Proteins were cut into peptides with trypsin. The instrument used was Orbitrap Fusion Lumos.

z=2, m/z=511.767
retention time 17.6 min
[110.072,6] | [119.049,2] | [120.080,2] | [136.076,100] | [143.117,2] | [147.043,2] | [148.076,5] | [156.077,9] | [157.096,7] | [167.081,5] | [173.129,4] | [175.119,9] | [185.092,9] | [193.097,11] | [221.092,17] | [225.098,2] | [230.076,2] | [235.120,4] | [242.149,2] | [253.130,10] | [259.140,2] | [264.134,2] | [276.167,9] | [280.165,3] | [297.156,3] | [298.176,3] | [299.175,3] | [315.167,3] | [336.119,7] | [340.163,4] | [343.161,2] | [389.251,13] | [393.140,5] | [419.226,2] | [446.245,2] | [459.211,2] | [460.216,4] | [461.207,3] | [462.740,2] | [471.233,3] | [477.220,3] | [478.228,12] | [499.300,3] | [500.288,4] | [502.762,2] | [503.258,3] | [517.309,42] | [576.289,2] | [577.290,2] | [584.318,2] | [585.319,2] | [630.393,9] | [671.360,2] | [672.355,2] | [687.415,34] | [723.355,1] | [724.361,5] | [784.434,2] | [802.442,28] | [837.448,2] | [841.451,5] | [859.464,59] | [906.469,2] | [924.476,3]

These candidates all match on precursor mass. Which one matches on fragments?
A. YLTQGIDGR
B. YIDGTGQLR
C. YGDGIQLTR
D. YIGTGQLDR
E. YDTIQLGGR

YGDGIQLTR (C).

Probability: 0.99
Peak assignments:
| m/z | ion |
|---|---|
| 136.076 | imm. Y |
| 175.119 | y1+ |
| 193.097 | a2+ |
| 221.092 | b2+ |
| 230.076 | int(GDG) |
| 242.149 | int(IQ) |
| 259.140 | y2-NH3+ |
| 276.167 | y2+ |
| 336.119 | b3+ |
| 343.161 | int(GDGI) |
| 389.251 | y3+ |
| 393.140 | b4+ |
| 499.300 | y4-H2O+ |
| 500.288 | y4-NH3+ |
| 502.762 | p-H2O++ |
| 503.258 | p-NH3++ |
| 517.309 | y4+ |
| 630.393 | y5+ |
| 687.415 | y6+ |
| 784.434 | y7-H2O+ |
| 802.442 | y7+ |
| 841.451 | y8-H2O+ |
| 859.464 | y8+ |